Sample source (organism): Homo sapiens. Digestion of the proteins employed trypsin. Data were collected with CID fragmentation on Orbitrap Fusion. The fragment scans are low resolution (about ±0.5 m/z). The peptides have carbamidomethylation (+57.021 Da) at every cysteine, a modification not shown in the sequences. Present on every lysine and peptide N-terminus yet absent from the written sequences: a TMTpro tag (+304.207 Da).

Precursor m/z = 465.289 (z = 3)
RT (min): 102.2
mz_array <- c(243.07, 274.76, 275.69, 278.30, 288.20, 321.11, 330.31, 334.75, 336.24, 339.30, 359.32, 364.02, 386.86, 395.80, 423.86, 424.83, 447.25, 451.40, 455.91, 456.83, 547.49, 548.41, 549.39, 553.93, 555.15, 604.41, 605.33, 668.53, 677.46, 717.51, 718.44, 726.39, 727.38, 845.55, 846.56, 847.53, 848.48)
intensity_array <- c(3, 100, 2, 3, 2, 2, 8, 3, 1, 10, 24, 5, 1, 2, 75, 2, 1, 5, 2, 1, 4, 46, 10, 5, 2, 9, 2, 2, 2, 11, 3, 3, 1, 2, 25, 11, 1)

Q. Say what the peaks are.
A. 451.40 = y1 +K; 548.41 = y2 +P; 274.76 = y2++; 339.30 = y3++ +E; 604.41 = b3 +DIA; 717.51 = b4 +L; 359.32 = b4++; 846.56 = b5 +E; 423.86 = b5++; 549.39 = y2 isotope; 605.33 = b3 isotope; 718.44 = b4 isotope; 847.53 = b5 isotope

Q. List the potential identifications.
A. DIALEPK (0.95)